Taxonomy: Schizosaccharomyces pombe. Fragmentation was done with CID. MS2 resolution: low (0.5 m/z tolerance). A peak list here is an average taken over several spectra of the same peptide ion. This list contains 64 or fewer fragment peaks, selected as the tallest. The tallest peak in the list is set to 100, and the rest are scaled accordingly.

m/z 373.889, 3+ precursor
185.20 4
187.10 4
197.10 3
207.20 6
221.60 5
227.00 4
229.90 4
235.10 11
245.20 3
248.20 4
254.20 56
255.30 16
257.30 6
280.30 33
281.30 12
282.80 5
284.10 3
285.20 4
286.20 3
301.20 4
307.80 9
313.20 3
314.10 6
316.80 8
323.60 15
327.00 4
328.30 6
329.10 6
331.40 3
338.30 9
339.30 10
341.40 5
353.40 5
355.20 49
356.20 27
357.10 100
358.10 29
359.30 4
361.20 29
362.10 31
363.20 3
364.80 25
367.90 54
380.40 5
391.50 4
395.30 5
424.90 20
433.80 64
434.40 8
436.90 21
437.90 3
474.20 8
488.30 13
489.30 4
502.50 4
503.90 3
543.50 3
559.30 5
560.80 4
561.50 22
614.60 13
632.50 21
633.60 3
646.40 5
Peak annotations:
y(2)+ 248.20
y(3)+ 361.20
y(4)+ 474.20
y(5)+ 561.50
y(6)+ 632.50
y(6)++ 316.80
y(8)++ 433.80
b(2)+ 254.20
b(4)+ 488.30
b(5)+ 559.30
b(5)++ 280.30
b(6)+ 646.40
b(6)++ 323.60
b(8)++ 436.90
y(8)-H2O++ 424.90
a(3)+ 313.20
parent-H2O+++ 367.90
b(4)+ M+1 489.30
y(6)+ M+1 633.60
First choice: RPSFASLLTK (99%)
Modifications: none; Matched intensity: 45%; Organism: Schizosaccharomyces pombe